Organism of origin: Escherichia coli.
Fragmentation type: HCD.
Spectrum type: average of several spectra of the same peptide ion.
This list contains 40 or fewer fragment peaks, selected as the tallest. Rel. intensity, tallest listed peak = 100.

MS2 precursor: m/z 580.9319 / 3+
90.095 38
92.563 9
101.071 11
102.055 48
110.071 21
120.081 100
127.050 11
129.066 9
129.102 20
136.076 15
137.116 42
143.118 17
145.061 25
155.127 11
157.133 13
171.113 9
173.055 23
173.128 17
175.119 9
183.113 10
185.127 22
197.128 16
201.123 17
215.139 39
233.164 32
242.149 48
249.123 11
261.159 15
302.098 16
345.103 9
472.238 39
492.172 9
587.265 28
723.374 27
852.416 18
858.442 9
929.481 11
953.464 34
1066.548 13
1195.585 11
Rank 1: N[Deamidated]GEFIEITEK[Deamidated]DTEGR[Deamidated] (0.60) or something else (0.40)
Interpreted peaks: {"173.055": "b2", "302.098": "b3", "145.061": "a2", "102.055": "immonium E", "120.081": "immonium F"}